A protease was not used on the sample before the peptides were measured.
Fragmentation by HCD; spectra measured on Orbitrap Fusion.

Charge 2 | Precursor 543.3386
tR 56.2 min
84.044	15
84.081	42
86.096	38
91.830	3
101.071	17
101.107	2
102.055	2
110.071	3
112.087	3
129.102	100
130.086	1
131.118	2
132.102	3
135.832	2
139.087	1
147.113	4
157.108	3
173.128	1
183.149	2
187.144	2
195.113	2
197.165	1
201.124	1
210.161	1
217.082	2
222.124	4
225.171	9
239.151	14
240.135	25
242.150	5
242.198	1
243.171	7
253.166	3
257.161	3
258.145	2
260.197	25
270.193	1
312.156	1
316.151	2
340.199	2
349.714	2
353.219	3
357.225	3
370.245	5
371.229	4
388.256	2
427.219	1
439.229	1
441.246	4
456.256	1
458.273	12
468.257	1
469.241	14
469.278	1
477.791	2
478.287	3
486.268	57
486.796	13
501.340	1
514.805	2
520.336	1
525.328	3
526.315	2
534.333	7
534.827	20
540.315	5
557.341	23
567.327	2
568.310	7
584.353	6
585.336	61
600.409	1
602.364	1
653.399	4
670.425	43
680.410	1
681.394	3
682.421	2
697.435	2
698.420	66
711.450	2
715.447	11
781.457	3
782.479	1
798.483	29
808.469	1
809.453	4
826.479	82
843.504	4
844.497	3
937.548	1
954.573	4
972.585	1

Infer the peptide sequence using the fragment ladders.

The precursor m/z of 543.3386 at charge 2+ translates to a neutral mass of 1084.663 Da.

The y series goes from the C-terminus, and its starting value is water plus a proton (19.018):
y1 132.102: +113.084 = L/I
y2 260.197: +128.095 = K
y3 388.256: +128.059 = Q
y4 501.340: +113.084 = L/I
y5 600.409: +99.069 = V
Delta mass, final y ion to intact peptide (MH+): 485.26 = unidentified residues

b ladder, starting at 1.007 for a proton, read from the N-terminus:
b2 270.193: +269.186 = a gap that may be L/I + R (this step gives no order)
b3 357.225: +87.032 = S
b4 486.268: +129.043 = E
b5 585.336: +99.068 = V
b6 698.420: +113.084 = L/I
b7 826.479: +128.059 = Q
b8 954.573: +128.094 = K
What remains between the final b ion and the whole peptide (MH+, less water)? 113.09 = L/I

That gives <gap 269.186>SEVLQKL; these steps do not settle the rest. Any L could be I.

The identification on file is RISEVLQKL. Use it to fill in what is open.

Gap 269.186 -> RI (269.185)
Peptide mass: 1084.660 Da (calculated).

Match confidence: very strong
Fragment matches:
84.04  imm(E-H2O)
84.08  imm(K-NH3)
86.10  imm(L/I)
101.07  imm(Q)
101.11  imm(K)
102.06  imm(E)
112.09  imm(R-NH3)
132.10  y1
173.13  int IS-CO
201.12  int IS
217.08  int SE
242.15  int LQ
242.20  a2
243.17  y2-NH3
253.17  b2-NH3
257.16  int QK
260.20  y2
270.19  b2
316.15  int SEV
340.20  b3-NH3
349.71  b6(2+)
357.23  b3
370.25  y3-H2O
371.23  y3-NH3
388.26  y3
458.27  a4
468.26  b4-H2O
469.24  b4-NH3
469.28  b8-NH3(2+)
477.79  b8(2+)
486.27  b4
501.34  y4
534.33  p-H2O(2+)
534.83  p-NH3(2+)
557.34  a5
567.33  b5-H2O
568.31  b5-NH3
585.34  b5
600.41  y5
670.43  a6
680.41  b6-H2O
681.39  b6-NH3
698.42  b6
798.48  a7
808.47  b7-H2O
809.45  b7-NH3
826.48  b7
937.55  b8-NH3
954.57  b8